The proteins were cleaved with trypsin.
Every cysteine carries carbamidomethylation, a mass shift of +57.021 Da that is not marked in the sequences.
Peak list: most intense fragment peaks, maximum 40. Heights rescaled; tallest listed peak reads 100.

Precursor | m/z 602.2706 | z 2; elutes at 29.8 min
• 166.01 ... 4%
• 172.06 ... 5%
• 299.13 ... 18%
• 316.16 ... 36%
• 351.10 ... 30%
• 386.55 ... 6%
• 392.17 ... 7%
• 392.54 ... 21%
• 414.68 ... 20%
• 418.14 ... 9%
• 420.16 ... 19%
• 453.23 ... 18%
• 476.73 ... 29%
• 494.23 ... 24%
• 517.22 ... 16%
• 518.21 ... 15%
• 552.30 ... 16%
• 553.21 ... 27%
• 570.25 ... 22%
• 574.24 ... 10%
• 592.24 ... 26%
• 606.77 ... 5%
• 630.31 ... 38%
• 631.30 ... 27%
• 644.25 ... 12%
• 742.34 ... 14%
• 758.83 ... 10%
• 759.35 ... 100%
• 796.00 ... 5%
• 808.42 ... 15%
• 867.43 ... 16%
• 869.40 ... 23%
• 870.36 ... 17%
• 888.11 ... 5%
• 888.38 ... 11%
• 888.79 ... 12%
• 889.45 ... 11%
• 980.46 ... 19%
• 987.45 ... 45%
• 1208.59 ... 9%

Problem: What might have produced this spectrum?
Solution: DTVEEIVY(+79.97)R (99%)

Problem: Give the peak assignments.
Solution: 418.14 is y2 | 494.23 is y7^2 | 517.22 is y3 | 574.24 is b5 | 630.31 is y4 | 759.35 is y5 | 870.36 is y6-H2O | 888.38 is y6 | 987.45 is y7

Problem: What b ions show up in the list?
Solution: b5.